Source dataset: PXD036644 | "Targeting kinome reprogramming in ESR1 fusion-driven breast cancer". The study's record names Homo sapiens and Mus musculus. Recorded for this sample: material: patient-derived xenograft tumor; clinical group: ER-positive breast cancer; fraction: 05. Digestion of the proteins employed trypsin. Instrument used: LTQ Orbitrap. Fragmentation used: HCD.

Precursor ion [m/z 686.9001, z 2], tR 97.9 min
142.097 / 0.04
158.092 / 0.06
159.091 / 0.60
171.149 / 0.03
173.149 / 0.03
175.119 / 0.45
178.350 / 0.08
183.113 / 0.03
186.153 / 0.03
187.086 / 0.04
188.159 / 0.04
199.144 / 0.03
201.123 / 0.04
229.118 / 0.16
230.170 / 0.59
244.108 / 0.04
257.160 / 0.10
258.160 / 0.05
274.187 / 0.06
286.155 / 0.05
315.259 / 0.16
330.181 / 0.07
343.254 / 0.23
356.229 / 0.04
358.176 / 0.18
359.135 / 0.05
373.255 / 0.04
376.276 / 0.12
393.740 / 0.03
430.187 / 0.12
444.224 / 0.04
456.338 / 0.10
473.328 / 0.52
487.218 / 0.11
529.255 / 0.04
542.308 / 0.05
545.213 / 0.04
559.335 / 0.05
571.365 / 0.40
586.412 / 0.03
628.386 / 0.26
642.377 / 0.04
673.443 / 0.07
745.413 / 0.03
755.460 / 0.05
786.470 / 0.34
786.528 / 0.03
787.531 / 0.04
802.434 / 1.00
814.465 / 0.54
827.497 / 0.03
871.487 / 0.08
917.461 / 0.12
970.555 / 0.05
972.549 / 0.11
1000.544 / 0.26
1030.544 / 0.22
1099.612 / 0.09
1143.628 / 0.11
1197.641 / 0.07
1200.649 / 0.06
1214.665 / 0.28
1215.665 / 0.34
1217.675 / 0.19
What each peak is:
175.119	y1 +R
274.187	y2 +V
373.255	y3 +V
559.335	y4 +W
745.413	y5 +W
802.434	y6 +G
917.461	y7 +D
1030.544	y8 +L
343.254	b1 +[+229.1629]-L
456.338	b2 +L
571.365	b3 +D
628.386	b4 +G
814.465	b5 +W
1000.544	b6 +W
1099.612	b7 +V
158.092	y1-NH3
257.160	y2-NH3
356.229	y3-NH3
542.308	y4-NH3
315.259	a1
786.470	a5
972.549	a6
171.149	internal VV-CO
199.144	internal VV
201.123	internal LD-CO
229.118	internal LD
244.108	internal GW
258.160	internal WV-CO
286.155	internal WV
359.135	internal DGW
430.187	internal GWW
529.255	internal GWWV
545.213	internal DGWW
159.091	immonium W
230.170	cleaved tag
Ranked matches:
1. [+229.1629]-LLDGWWVVR, secure
Modified residues: a TMT 6/10/11-plex tag on the N-terminus
Error: -0.7 ppm
Share of listed intensity explained: 70%
Backbone bonds with an ion: 8 of 8
From protein: Neutrophil cytosol factor 1 (Ncf1, Q09014)
Organism: Mus musculus
Measured neutral mass: 1371.786 Da
Order taken from the database: none